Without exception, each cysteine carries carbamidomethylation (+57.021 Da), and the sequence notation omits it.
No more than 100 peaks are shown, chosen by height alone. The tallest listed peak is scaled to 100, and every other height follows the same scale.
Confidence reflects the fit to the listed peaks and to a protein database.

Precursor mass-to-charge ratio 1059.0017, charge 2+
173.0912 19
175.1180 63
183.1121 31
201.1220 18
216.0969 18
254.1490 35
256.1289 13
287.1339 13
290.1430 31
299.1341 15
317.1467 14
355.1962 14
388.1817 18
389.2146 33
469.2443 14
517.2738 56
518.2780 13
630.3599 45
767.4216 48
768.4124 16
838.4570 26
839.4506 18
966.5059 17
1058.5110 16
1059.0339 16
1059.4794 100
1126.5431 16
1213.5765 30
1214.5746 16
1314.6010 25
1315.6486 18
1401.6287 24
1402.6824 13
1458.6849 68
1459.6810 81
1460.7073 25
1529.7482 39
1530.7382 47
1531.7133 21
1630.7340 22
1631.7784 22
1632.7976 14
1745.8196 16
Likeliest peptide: VTATNTAGSTSCQAHLQVDR
Chance of being right: 99%
Modifications: only the fixed ones
Monoisotopic mass: 2115.9967 Da
Error: -3.7 ppm
Explained intensity: 68%
Cleavages seen: 15 of 19
Measured neutral mass: 2115.989 Da
Assigned peaks: [(173.0912, "internal TA"), (175.1180, "y1"), (183.1121, "b2-H2O"), (201.1220, "b2"), (216.0969, "internal TN"), (254.1490, "b3-H2O"), (287.1339, "internal ATN"), (290.1430, "y2"), (299.1341, "internal TNT-H2O"), (317.1467, "internal TNT"), (355.1962, "b4-H2O"), (388.1817, "internal TATN"), (389.2146, "y3"), (469.2443, "b5-H2O"), (517.2738, "y4"), (518.2780, "y4 13C"), (630.3599, "y5"), (767.4216, "y6"), (838.4570, "y7"), (966.5059, "y8"), (1126.5431, "y9"), (1213.5765, "y10"), (1214.5746, "y10 13C"), (1314.6010, "y11"), (1401.6287, "y12"), (1458.6849, "y13"), (1459.6810, "y13 13C"), (1630.7340, "y15")]

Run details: Taxon: Rattus norvegicus. Peptides were produced with trypsin as the protease. For these measurements the instrument was Q Exactive.